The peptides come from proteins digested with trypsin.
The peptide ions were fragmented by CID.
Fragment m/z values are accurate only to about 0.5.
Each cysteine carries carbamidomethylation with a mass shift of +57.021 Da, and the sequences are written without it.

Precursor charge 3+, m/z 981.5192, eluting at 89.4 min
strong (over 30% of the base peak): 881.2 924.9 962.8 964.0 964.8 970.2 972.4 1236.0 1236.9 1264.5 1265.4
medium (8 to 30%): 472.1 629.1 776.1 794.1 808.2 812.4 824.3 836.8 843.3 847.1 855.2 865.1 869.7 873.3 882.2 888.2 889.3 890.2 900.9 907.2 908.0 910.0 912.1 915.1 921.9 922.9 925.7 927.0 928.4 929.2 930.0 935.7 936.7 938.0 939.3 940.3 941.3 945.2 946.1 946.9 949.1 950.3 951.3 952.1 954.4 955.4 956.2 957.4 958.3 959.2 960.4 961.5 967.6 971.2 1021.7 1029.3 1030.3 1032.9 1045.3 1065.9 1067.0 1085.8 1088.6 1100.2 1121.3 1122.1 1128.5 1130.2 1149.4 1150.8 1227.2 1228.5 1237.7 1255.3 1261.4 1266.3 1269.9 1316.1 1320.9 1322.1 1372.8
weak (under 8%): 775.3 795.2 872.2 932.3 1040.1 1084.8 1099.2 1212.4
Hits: {"GLMLGPDQPVILHMLDIEPAAEALN[Deamidated]GVK": "60%"}
Ions assigned: y9 = 873.3 | y16^2 = 855.2 | y21^2 = 1130.2 | y23^2 = 1236.0 | y24^2 = 1264.5 | y25^3 = 881.2 | y26^3 = 924.9 | y27^3 = 962.8 | b8 = 812.4 | b25^2 = 1320.9